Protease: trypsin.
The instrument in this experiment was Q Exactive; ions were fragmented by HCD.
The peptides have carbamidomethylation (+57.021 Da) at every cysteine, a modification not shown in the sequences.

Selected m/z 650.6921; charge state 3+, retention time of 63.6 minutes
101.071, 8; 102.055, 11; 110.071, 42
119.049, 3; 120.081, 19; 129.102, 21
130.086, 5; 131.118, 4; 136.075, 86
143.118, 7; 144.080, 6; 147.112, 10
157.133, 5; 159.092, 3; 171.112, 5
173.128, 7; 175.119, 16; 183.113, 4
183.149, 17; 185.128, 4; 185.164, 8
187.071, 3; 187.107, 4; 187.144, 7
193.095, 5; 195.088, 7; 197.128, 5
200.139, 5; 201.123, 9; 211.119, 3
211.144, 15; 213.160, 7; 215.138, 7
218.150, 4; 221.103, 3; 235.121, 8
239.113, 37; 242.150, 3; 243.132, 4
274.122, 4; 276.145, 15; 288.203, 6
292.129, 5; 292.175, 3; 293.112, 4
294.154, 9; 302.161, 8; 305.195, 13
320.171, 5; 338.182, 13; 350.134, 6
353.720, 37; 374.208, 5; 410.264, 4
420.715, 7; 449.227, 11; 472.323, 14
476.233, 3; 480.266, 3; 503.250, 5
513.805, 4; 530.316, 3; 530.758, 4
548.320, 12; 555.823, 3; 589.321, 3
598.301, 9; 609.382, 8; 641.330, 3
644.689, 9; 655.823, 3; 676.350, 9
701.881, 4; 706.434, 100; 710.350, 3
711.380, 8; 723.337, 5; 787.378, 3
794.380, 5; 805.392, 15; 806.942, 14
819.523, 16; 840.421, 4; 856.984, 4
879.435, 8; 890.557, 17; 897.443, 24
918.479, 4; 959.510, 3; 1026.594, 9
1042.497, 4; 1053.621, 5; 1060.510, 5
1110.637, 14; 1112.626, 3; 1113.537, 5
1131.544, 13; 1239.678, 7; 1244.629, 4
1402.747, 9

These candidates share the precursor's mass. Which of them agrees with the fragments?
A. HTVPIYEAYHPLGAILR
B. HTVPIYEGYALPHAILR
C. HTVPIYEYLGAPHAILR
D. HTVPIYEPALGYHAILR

The answer is HTVPIYEGYALPHAILR, option B. For the b and y ions, the match counts are 15 for A, 29 for B, 20 for C and 17 for D.

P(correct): 0.99
Annotation: 175.119 is y1, 288.203 is y2, 472.323 is y4, 609.382 is y5, 305.195 is y5^2, 706.434 is y6, 353.720 is y6^2, 819.523 is y7, 410.264 is y7^2, 890.557 is y8, 1053.621 is y9, 1110.637 is y10, 555.823 is y10^2, 1239.678 is y11, 1402.747 is y12, 701.881 is y12^2, 806.942 is y14^2, 239.113 is b2, 338.182 is b3, 548.320 is b5, 711.380 is b6, 840.421 is b7, 420.715 is b7^2, 897.443 is b8, 449.227 is b8^2, 1060.510 is b9, 530.758 is b9^2, 1131.544 is b10, 1244.629 is b11, 221.103 is b2-H2O, 320.171 is b3-H2O, 879.435 is b8-H2O, 1042.497 is b9-H2O, 1113.537 is b10-H2O, 211.119 is a2, 644.689 is p-H2O^3, 157.133 is int. AL-CO, 173.128 is int. TV-CO, 183.113 is int. TV-H2O, 183.149 is int. PI-CO, 185.128 is int. AL, 187.071 is int. EG, 197.128 is int. VP, 201.123 is int. TV, 211.144 is int. PI, 235.121 is int. PH, 292.129 is int. GYA, 293.112 is int. YE, 350.134 is int. YEG, 374.208 is int. PIY, 503.250 is int. PIYE, 723.337 is int. PIYEGY, 102.055 is E immonium, 110.071 is H immonium, 136.075 is Y immonium